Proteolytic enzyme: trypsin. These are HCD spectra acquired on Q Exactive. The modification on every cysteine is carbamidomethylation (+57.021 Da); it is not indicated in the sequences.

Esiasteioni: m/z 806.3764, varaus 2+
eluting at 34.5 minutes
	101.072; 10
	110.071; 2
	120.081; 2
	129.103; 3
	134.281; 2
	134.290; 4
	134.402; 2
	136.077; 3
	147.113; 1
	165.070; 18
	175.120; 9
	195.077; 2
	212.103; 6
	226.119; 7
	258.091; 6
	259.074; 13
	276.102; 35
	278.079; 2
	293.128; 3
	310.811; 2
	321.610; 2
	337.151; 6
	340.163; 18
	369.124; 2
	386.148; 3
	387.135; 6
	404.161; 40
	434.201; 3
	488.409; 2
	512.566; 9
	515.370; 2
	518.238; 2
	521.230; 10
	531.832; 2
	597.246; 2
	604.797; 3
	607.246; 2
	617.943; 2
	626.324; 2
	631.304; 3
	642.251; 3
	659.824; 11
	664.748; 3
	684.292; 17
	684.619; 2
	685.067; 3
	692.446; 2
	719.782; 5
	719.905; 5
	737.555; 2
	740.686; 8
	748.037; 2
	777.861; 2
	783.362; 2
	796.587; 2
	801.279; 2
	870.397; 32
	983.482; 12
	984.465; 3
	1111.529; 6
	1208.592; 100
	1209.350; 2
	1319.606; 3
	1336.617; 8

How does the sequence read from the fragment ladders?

With m/z 806.3764 and charge 2+, the precursor has a neutral mass of 1610.738 Da.

Starting from water plus a proton (19.018), the y series reads from the C-terminus:
y1 175.120: +156.102 = R
y? 434.201: +259.081 = possibly C(+57.02) + V, or M + Q
y? 521.230: +87.029 = S
y? 684.292: +163.062 = Y
y? 783.362: +99.070 = V
y? 870.397: +87.035 = S
y? 983.482: +113.085 = L/I
y? 1111.529: +128.047 = Q
y? 1208.592: +97.063 = P
Step from the last y ion to MH+: 403.15 = an unresolved gap

From a start of one proton (1.007), the b ions read from the N-terminal end:
b2 276.102: +275.095 = possibly M(+15.99) + Q
b3 404.161: +128.059 = Q

The steps fix <gap 275.095>QPQLSVYS<gap 259.081>R, where a mass stands for residues that they leave open. Mass does not tell L from I, so L stands for either.

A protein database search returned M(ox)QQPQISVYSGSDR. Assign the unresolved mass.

M(ox)Q accounts for the 275.095 gap (calc. 275.094).
GSD accounts for the 259.081 gap (calc. 259.080).
Total: 1610.736 Da calculated, 1610.738 Da from the precursor.

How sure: confident
Fragment assignments:
| m/z | ion |
|---|---|
| 1208.592 | y11 |
| 404.161 | b3 |
| 276.102 | b2 |
| 870.397 | y8 |
| 340.163 | b3-64 |
| 684.292 | y6 |
| 259.074 | b2-17 |
| 983.482 | y9 |
| 659.824 | y12-18^2 |
| 521.230 | y5 |
| 101.072 | immonium Q |
| 175.120 | y1 |
| 226.119 | int. QP |
| 258.091 | b2-18 |
| 1111.529 | y10 |
| 387.135 | b3-17 |
| 212.103 | b2-64 |
| 604.797 | y11^2 |
| 136.077 | immonium Y |
| 434.201 | y4 |
| 1319.606 | y12-17 |
| 386.148 | b3-18 |
| 783.362 | y7 |